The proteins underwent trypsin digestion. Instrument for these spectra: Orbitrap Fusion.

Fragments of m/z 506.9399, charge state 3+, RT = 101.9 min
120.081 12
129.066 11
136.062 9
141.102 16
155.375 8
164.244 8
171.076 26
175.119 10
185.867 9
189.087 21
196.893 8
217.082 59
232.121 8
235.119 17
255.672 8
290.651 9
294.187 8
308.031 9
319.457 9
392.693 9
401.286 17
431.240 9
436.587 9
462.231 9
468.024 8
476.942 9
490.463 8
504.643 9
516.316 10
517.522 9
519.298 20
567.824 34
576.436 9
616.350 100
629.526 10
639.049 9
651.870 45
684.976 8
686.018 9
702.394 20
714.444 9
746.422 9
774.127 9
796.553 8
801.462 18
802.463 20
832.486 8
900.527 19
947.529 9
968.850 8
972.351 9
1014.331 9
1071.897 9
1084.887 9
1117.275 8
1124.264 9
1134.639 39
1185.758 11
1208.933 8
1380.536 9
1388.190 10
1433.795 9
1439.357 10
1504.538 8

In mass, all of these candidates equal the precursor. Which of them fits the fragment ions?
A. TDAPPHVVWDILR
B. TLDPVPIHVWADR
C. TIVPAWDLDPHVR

Result: A, TDAPPHVVWDILR. b and y ions matched: 12 for A, 1 for B and 1 for C.

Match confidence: confident
Annotated peaks:
- 175.119: y1
- 401.286: y3
- 516.316: y4
- 702.394: y5
- 801.462: y6
- 900.527: y7
- 519.298: y8++
- 1134.639: y9
- 567.824: y9++
- 616.350: y10++
- 651.870: y11++
- 217.082: b2
- 189.087: a2
- 235.119: internal PH
- 431.240: internal PPHV